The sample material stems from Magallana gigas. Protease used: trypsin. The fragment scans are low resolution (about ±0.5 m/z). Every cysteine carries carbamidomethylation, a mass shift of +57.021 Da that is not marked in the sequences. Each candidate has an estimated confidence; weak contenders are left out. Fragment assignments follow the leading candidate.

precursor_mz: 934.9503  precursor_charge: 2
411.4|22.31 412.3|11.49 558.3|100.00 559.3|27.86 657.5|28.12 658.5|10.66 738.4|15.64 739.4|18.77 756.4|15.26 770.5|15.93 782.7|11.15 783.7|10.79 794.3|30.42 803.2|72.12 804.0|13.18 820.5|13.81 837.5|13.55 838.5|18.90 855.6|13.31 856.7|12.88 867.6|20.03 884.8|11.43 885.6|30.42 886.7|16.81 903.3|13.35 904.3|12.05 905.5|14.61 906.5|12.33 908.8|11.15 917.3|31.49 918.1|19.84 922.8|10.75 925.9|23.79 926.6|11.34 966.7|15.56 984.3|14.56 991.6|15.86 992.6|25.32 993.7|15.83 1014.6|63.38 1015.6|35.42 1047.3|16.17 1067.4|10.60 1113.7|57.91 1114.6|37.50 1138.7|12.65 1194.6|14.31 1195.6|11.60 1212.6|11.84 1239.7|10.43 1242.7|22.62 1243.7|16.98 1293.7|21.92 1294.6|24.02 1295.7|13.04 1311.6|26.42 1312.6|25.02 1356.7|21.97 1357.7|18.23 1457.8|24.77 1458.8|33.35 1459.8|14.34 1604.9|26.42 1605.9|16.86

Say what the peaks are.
{"y4": 558.3, "y13++": 803.2, "y8": 1014.6, "y9": 1113.7, "y9 13C": 1114.6, "y8 13C": 1015.6, "b12": 1458.8, "y7": 885.6, "y5": 657.5, "y4 13C": 559.3, "b11": 1311.6, "y13": 1604.9, "b11 13C": 1312.6, "y12": 1457.8, "b11-NH3": 1294.6, "p-H2O++": 925.9, "y10": 1242.7, "y3": 411.4, "y11": 1356.7, "b11-H2O": 1293.7, "b7-NH3": 838.5, "b6-NH3": 739.4, "y11 13C": 1357.7, "y10 13C": 1243.7, "y13 13C": 1605.9, "y7 13C": 886.7, "y6": 770.5, "b6-H2O": 738.4, "b6": 756.4, "b8": 984.3, "b12 13C": 1459.8, "b10-H2O": 1194.6, "b7-H2O": 837.5, "b11-NH3 13C": 1295.7, "b10": 1212.6, "y5 13C": 658.5}

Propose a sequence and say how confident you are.
TYFTNEVEDLVFYTK - 99%

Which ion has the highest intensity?
The peak at m/z 558.3 is the ion y4, which here means the last 4 residues (FYTK), charge 1+.

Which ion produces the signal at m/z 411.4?
The peak at m/z 411.4 is assigned to y3, which represents the last 3 residues (YTK), charge 1+.